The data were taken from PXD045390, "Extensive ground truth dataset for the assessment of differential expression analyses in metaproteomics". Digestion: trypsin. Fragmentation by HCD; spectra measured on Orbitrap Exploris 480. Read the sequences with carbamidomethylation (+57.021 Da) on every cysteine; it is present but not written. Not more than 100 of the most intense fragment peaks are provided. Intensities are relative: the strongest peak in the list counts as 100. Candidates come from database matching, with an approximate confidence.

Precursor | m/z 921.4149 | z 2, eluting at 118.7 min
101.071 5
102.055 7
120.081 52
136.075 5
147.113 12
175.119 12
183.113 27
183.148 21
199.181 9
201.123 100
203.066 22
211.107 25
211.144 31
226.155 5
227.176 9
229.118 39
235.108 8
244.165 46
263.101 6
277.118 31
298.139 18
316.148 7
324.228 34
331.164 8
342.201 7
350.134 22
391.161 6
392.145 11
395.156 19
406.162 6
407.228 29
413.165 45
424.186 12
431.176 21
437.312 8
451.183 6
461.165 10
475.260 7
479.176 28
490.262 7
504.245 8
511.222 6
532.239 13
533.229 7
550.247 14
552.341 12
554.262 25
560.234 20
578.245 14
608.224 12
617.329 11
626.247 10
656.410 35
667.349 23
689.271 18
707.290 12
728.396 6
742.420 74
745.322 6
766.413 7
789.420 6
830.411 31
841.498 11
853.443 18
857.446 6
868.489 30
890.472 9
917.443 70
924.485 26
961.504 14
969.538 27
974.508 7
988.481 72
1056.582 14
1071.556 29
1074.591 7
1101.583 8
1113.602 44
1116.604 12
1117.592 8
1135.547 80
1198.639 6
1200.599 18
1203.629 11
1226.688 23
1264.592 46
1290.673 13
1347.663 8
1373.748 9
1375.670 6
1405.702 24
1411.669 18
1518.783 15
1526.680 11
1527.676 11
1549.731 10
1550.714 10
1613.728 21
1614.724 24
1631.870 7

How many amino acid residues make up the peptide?
Number of residues: 15.

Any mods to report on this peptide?
Yes, the peptide is modified: oxidation on M12.

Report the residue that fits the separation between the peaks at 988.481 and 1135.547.
With a residue mass of 147.068, phenylalanine (F) matches the gap of 147.066.

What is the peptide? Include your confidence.
EVSDFEFASYLM(+15.99)YPK (firm, 99%)

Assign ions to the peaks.
y1 (147.113), y2 (244.165), y3 (407.228), y4 (554.262), y5 (667.349), y6 (830.411), y7 (917.443), y8 (988.481), y9 (1135.547), y10 (1264.592), y11 (1411.669), y12 (1526.680), y13 (1613.728), b2 (229.118), b3 (316.148), b4 (431.176), b5 (578.245), b6 (707.290), y2-18 (226.155), y4-64 (490.262), y6-64 (766.413), y7-64 (853.443), y8-64 (924.485), y9-64 (1071.556), y10-64 (1200.599), y11-64 (1347.663), b2-18 (211.107), b3-18 (298.139), b4-18 (413.165), b5-18 (560.234), b6-18 (689.271), a1 (102.055), a2 (201.123), a5 (550.247), internal SD (203.066), internal DF-28 (235.108), internal DF (263.101), internal FE (277.118), internal SDF (350.134), internal DFE (392.145), internal FEF (424.186), internal SDFE (479.176), internal SYLM(+15.99) (511.222), F immonium (120.081), Y immonium (136.075), y12 13C (1527.676), y13 13C (1614.724)
Likely interfering peptide: LLDQFLGSQVPGLGGSVR/2 at m/z 922.01, with y1 (175.119), b2 (227.176), b3 (342.201), y5 (475.260), b5 (617.329), y8 (742.420), y11 (1056.582), y12 (1113.602), b11 (1198.639), y13 (1226.688), y14 (1373.748)